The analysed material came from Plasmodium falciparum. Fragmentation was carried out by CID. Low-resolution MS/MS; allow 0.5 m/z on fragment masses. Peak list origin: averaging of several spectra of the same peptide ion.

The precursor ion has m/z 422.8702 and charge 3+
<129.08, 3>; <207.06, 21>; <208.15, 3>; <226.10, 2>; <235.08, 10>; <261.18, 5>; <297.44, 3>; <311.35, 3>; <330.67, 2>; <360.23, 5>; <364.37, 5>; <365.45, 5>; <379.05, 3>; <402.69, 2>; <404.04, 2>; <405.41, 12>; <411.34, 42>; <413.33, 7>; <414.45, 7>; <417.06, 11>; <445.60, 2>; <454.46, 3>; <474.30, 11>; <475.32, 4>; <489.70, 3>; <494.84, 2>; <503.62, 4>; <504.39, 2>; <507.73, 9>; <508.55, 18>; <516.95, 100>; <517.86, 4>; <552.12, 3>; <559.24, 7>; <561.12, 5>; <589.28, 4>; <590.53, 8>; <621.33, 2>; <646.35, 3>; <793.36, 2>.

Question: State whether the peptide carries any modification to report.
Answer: None to report.

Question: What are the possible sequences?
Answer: SFKEEGDNVNK (prob. 99%)

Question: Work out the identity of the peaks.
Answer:
261.18  y2
360.23  y3
474.30  y4
589.28  y5
646.35  y6
516.95  y9 2+
590.53  y10 2+
235.08  b2
621.33  b5
311.35  b5 2+
793.36  b7
129.08  y1-H2O
507.73  y9-H2O 2+
207.06  a2
417.06  p-H2O 3+

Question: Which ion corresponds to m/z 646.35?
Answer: The identity of the m/z 646.35 peak is y6: the last 6 residues (GDNVNK), charge 1+.

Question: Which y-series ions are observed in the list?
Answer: y2, y3, y4, y5, y6, y9 and y10.

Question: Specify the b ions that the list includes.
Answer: b2, b5 and b7.

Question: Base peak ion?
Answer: At m/z 516.95 the ion is y9 2+, which denotes the last 9 residues (KEEGDNVNK), charge 2+.